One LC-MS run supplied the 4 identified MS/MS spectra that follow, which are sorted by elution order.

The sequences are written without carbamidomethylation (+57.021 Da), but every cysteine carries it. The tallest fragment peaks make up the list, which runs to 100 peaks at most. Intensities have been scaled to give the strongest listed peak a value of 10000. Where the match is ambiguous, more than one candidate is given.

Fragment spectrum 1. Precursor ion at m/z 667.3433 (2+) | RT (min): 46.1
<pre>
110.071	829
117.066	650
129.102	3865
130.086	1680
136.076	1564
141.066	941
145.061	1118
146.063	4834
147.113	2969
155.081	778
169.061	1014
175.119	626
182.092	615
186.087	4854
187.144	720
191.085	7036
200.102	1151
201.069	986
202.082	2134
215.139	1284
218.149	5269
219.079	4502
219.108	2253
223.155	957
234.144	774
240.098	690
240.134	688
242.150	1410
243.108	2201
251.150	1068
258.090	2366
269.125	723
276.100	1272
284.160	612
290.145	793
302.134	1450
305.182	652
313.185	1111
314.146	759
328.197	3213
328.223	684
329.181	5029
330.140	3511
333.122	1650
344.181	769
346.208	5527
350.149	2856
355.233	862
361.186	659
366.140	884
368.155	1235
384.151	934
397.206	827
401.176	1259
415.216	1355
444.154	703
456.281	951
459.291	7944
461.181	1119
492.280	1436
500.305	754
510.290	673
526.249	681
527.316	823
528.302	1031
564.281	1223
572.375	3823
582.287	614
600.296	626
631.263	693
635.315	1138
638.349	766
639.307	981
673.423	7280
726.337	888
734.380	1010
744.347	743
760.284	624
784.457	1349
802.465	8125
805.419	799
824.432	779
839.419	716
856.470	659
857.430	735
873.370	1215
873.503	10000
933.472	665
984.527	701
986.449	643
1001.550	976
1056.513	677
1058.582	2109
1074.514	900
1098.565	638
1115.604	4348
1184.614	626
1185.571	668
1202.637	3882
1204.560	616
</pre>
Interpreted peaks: int SG-CO (117.066) | y1-H2O (129.102) | y1-NH3 (130.086) | int SG (145.061) | y1 (147.113) | int GQ (186.087) | int TL-CO (187.144) | a2 (191.085) | int QA (200.102) | b2-H2O (201.069) | int SGG (202.082) | int TL (215.139) | y2 (218.149) | b2 (219.079) | int LQ (242.150) | int GGQ (243.108) | b3-H2O (258.090) | b3 (276.100) | int AET (302.134) | int LQA (313.185) | int GGQA (314.146) | y3-H2O (328.197) | int TLL (328.223) | y3-NH3 (329.181) | int SGGQ (330.140) | b4 (333.122) | int ETL (344.181) | y3 (346.208) | int LLQ (355.233) | int AETL (415.216) | b5-NH3 (444.154) | int TLLQ (456.281) | y4 (459.291) | b5 (461.181) | y9-H2O^2 (492.280) | y5 (572.375) | y6 (673.423) | y7-H2O (784.457) | y7 (802.465) | y8-NH3 (856.470) | y8 (873.503) | y9-NH3 (984.527) | y10 (1058.582) | y11 (1115.604) | y12-H2O (1184.614) | y12 (1202.637)
Suggested sequence: MSGGQAETLLQAK - 0.99
Error: +1.0 ppm; Share of listed intensity explained: 71%; From protein: Tyrosine-protein phosphatase non-receptor type 6 (PTPN6, P29350); Taxon: Homo sapiens

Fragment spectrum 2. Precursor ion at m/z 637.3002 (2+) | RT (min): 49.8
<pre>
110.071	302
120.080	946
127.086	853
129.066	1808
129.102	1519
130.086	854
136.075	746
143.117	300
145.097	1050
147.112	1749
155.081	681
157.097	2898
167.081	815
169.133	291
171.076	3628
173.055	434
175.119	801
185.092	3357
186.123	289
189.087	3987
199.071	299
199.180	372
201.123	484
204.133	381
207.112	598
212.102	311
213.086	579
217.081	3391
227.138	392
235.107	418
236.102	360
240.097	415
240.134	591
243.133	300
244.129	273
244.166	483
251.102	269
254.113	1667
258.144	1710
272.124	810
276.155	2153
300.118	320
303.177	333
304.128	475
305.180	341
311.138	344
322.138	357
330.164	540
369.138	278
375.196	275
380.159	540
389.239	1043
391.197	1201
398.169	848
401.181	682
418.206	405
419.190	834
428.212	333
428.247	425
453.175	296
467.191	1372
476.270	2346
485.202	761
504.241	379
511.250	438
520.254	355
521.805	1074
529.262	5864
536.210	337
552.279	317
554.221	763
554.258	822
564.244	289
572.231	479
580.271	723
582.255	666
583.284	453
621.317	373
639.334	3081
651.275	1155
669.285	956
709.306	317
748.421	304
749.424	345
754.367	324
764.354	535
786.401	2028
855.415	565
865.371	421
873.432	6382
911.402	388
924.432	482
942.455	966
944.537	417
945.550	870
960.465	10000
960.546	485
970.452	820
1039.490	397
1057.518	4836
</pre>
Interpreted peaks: imm F (120.080) | y1-H2O (129.102) | y1-NH3 (130.086) | imm Y (136.075) | y1 (147.112) | int PS-CO (157.097) | int PS-H2O (167.081) | int PS (185.092) | a2 (189.087) | b2-H2O (199.071) | int SI (201.123) | int SF-CO (207.112) | int DP (213.086) | b2 (217.081) | int SF (235.107) | int IE (243.133) | int YS (251.102) | int PSS-H2O (254.113) | y2-H2O (258.144) | int PSS (272.124) | y2 (276.155) | int DPS (300.118) | int SSF-H2O (304.128) | int FY (311.138) | int SSF (322.138) | int SIE (330.164) | int SFY-H2O (380.159) | y3 (389.239) | int SFY (398.169) | int PSSF (419.190) | y7-H2O^2 (428.212) | y4 (476.270) | int SSFY (485.202) | int FYSI (511.250) | y9-H2O^2 (520.254) | y9^2 (529.262) | int PSSFY (582.255) | y5-H2O (621.317) | y5 (639.334) | int PSSFYS (669.285) | y6 (786.401) | y7-H2O (855.415) | y7 (873.432) | y8-H2O (942.455) | y8 (960.465) | y9 (1057.518)
Suggested sequence: TDPSSFYSIEK - 0.99
Error: -1.2 ppm; Share of listed intensity explained: 70%; From protein: Nck-associated protein 1-like (NCKAP1L, P55160); Taxon: Homo sapiens

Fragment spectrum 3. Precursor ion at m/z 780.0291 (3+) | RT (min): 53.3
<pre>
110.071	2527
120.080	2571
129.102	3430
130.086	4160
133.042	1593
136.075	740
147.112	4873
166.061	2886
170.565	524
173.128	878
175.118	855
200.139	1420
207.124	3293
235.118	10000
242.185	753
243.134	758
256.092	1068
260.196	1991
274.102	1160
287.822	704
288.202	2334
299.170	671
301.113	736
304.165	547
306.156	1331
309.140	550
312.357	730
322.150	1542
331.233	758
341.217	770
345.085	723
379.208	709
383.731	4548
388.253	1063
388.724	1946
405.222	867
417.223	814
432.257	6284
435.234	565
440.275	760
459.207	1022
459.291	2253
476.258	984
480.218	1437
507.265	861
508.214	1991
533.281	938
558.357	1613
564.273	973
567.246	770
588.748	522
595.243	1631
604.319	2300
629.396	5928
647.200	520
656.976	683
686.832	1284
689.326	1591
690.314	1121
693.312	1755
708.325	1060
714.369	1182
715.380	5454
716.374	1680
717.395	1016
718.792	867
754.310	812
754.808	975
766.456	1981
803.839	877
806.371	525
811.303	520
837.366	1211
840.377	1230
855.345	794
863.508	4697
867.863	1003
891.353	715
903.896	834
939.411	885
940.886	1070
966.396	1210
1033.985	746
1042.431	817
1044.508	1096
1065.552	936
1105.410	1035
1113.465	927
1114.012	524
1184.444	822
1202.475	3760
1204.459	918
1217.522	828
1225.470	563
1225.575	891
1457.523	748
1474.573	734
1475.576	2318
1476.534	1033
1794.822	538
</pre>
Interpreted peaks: imm H (110.071) | imm F (120.080) | y1-H2O (129.102) | y1-NH3 (130.086) | imm C(cam) (133.042) | y1 (147.112) | int PH-CO (207.124) | int PH (235.118) | y2-H2O (242.185) | int LE (243.134) | b3-H2O (256.092) | y2 (260.196) | b3 (274.102) | int AVAG (299.170) | int PHA (306.156) | int PHS (322.150) | y3 (331.233) | int HAVA (379.208) | y8^2 (383.731) | y4 (388.253) | int PHAV (405.222) | y9^2 (432.257) | int PHSL (435.234) | int SLEE (459.207) | y5 (459.291) | int PHAVA (476.258) | a5 (480.218) | b5 (508.214) | y11^2 (533.281) | y6 (558.357) | int PHSLE (564.273) | a6 (567.246) | b6 (595.243) | y7 (629.396) | y13^2 (686.832) | b7-H2O (690.314) | int PHSLEE (693.312) | b7 (708.325) | y8 (766.456) | b8 (837.366) | b15^2 (855.345) | y9 (863.508) | y11 (1065.552) | b10 (1113.465) | y12 (1225.575) | b13 (1475.576)
Suggested sequence: ASDPHSLEEFCSDPHAVAGALK - 0.99
Error: -1.7 ppm; Share of listed intensity explained: 62%

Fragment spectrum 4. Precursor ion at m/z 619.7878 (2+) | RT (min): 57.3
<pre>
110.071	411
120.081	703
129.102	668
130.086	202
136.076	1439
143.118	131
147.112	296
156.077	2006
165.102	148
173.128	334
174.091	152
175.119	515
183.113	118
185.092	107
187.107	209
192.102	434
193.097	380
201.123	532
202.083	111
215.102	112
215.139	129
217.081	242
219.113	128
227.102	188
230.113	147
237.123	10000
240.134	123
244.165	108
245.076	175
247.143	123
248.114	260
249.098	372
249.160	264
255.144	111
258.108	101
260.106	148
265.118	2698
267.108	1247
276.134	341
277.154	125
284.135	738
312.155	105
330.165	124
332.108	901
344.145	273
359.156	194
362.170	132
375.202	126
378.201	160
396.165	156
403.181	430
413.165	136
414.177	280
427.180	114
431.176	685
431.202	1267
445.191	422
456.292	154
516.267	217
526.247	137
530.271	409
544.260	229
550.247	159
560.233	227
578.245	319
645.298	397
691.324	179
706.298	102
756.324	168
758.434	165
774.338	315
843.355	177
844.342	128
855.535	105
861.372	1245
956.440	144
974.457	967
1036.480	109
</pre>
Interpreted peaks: imm H (110.071) | imm F (120.081) | imm Y (136.076) | y1 (156.077) | int LS-CO (173.128) | int LS-H2O (183.113) | int DV-CO (187.107) | int LS (201.123) | int DV (215.102) | int SE (217.081) | a2 (237.123) | int ED (245.076) | int VF (247.143) | int YL-CO (249.160) | b2 (265.118) | y2-NH3 (267.108) | int FQ (276.134) | int YL (277.154) | y2 (284.135) | int LSE-H2O (312.155) | int LSE (330.165) | int SED (332.108) | int EDV (344.145) | int DVF (362.170) | int VFQ (375.202) | b3 (378.201) | y3-NH3 (414.177) | int SEDV (431.176) | y3 (431.202) | int LSED (445.191) | y4 (530.271) | y5 (645.298) | y6-H2O (756.324) | y6 (774.338) | y7-H2O (843.355) | y7-NH3 (844.342) | y7 (861.372) | y8-H2O (956.440) | y8 (974.457)
Suggested sequence: TYLSEDVFQH - 0.99
Error: -0.4 ppm; Share of listed intensity explained: 79%; From protein: Leucyl-cystinyl aminopeptidase (LNPEP, Q9UIQ6); Taxon: Homo sapiens

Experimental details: Sample origin: Homo sapiens. Sample conditions: clinical group: histologically normal; time: adult; material: B cells; extract: basic reversed-phase peptide fractionation; method: basic reversed-phase fractionation, LTQ Orbitrap Elite; fraction: 04. The method of fragmentation was HCD.